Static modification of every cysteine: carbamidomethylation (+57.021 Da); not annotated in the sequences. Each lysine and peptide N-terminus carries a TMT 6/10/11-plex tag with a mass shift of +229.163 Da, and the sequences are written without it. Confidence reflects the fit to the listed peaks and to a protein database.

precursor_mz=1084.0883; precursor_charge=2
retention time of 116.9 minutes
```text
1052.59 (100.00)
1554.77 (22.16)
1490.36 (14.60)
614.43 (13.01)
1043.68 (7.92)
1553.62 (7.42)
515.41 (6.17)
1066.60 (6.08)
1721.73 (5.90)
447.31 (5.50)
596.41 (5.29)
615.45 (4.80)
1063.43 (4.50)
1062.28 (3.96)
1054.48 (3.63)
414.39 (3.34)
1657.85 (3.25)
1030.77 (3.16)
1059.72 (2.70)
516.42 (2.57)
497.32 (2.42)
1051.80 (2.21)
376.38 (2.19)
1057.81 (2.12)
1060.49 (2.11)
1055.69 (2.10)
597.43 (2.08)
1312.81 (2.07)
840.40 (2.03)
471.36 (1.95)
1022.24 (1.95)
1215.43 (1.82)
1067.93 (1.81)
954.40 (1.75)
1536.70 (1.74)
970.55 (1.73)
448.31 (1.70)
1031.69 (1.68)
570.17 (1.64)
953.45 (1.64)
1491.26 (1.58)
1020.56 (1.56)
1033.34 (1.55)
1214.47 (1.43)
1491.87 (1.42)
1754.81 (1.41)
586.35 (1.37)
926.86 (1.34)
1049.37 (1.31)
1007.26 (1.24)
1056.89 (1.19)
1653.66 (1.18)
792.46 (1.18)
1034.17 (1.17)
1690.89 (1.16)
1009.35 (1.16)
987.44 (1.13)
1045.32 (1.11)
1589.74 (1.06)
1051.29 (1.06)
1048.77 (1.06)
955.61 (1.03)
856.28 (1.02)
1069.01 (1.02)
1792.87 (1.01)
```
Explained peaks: y1 +K (376.38); y2 +A (447.31); y11 (1553.62); b2 +AL (414.39); b3 +T (515.41); b4 +V (614.43); b6 +PE (840.40); b8 +LT (1054.48); b3-H2O (497.32); b4-H2O (596.41); y2 isotope (448.31); b3 isotope (516.42); b4-H2O isotope (597.43); b4 isotope (615.45)
First choice: ALTVPELTQQ(+0.98)M(+15.99)FDAK
Conf.: toss-up
Not ruled out: ALTVPELTQ(+0.98)QM(+15.99)FDAK, toss-up

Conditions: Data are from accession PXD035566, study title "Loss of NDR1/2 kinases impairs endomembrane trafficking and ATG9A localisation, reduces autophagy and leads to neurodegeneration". The sample analysed here came from Mus musculus. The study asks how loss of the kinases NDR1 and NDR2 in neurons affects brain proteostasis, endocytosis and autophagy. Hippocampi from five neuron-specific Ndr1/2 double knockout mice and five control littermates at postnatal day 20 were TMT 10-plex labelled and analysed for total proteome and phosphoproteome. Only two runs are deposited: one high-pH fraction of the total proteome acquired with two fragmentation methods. The peptides come from proteins digested with trypsin. Mass spectrometer: Orbitrap Eclipse. Fragmentation method: CID. Fragment tolerance: 0.5 m/z.